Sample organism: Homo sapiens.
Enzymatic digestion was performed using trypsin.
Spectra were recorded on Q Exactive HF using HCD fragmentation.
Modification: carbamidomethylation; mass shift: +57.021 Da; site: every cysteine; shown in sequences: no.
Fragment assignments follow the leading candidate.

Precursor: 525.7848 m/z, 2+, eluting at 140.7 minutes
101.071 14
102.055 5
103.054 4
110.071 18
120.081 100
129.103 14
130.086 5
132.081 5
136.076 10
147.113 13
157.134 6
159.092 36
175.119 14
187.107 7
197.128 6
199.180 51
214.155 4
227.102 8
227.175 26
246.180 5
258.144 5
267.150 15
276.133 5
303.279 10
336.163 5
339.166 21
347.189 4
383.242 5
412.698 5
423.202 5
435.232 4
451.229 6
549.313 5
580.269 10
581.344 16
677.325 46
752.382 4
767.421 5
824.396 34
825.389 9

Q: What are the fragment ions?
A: Imm-F at 120.08, a2 at 199.18, y5 at 677.33, y6 at 824.40, b2 at 227.18, y5++ at 339.17, y1 at 175.12, y4 at 580.27, int(PE) at 227.10, y3 at 451.23, y6++ at 412.70, Imm-E at 102.06

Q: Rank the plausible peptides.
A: {"LIFPEFER": "high, 99%"}

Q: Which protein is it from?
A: Guanylate cyclase soluble subunit alpha-1 (GUCY1A1, Q02108), residues 81 to 88.

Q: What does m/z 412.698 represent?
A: m/z 412.698 is labelled y6++, which refers to the last 6 residues (FPEFER), charge 2+.

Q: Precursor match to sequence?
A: The deviation from the calculated m/z of 525.7846 is +0.4 ppm.

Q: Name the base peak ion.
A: m/z 120.081 is Imm-F: the immonium ion of phenylalanine.